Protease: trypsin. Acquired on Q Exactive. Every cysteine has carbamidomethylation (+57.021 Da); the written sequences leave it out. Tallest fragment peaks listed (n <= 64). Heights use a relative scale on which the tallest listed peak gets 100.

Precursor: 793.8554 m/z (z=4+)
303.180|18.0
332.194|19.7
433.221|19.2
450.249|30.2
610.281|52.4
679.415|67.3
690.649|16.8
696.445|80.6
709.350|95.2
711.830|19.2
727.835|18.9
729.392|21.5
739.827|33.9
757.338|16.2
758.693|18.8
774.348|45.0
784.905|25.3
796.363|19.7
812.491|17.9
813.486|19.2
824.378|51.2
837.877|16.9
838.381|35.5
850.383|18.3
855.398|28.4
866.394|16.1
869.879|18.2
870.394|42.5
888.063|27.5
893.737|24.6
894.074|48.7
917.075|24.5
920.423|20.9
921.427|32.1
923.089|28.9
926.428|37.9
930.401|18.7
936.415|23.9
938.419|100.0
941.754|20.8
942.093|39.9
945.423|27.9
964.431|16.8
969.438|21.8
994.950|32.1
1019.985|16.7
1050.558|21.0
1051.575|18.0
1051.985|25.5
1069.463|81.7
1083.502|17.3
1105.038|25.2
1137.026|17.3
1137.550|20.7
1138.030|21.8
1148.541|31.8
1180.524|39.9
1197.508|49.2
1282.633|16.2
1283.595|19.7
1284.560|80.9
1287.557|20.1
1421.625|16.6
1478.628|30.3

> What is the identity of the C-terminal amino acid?
Arginine [R].

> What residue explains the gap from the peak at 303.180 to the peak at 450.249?
With a residue mass of 147.068, phenylalanine (F) matches the gap of 147.069.

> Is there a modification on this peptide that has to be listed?
Yes (oxidation on M3 and oxidation on M15).

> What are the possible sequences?
TTM(+15.99)GSDGFSGLNHIM(+15.99)IGHSQMNDVCFQR
Posterior probability: 99%

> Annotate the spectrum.
938.419 y7, 709.350 y5, 1069.463 y8, 1284.560 y10, 610.281 y4, 824.378 y6, 1197.508 y9, 894.074 y23(3+) 13C, 942.093 y25(3+) 13C, 1180.524 y20(2+), 926.428 y15(2+), 739.827 y12(2+), 994.950 y16(2+), 1148.541 y20-CH4SO(2+), 1478.628 y12, 450.249 y3, 855.398 y22(3+), 1051.985 y17(2+), 1105.038 y19-CH4SO(2+), 893.737 y23(3+), 936.415 b18-NH3(2+), 920.423 y7-H2O, 941.754 y25(3+), 796.363 y13(2+), 433.221 y3-NH3, 869.879 y14(2+), 303.180 y2, 1137.026 y19(2+), 1421.625 y11